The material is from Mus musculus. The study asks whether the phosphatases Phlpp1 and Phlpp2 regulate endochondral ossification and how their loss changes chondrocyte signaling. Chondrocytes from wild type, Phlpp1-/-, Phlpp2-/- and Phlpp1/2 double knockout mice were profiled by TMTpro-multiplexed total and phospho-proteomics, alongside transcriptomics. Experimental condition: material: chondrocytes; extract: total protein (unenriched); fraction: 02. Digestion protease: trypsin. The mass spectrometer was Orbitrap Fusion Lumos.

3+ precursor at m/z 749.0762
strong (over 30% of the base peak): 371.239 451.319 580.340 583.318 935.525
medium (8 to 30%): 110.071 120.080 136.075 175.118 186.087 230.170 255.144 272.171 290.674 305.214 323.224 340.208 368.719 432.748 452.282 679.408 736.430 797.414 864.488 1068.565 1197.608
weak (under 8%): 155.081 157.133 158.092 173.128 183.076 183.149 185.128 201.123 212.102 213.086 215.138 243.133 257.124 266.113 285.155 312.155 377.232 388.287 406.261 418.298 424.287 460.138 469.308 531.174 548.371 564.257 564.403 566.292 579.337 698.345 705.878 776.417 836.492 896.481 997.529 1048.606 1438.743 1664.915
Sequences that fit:
1. [TMTpro]-FQVGQAIEATVVDPDVPR [confident]
Formula: C94[13C]7H162N24[15N]2O31
Calculated mass: 2244.2075 Da
Precursor mass error: -0.3 ppm
Explained intensity: 73%
Bond coverage: 16 of 17
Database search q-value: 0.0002
Observed mass: 2244.207 Da
Stretches of unproven order: P14-D15
Assignments: 120.08 imm F, 157.13 int AI-CO, 158.09 y1-NH3, 173.13 int TV-CO, 175.12 y1, 185.13 int AI, 186.09 int GQ, 201.12 int TV, 213.09 int DP, 215.14 int IE-CO, 243.13 int IE, 255.14 y2-NH3, 257.12 int GQA, 272.17 y2, 285.16 int QVG, 305.21 intact tag, 312.16 int VDP, 371.24 y3, 424.29 a1, 452.28 b1, 566.29 y5-NH3, 580.34 b2, 583.32 y5, 679.41 b3, 698.35 y6, 736.43 b4, 797.41 y7, 836.49 a5, 864.49 b5, 896.48 y8, 935.53 b6, 997.53 y9, 1048.61 b7, 1068.57 y10, 1197.61 y11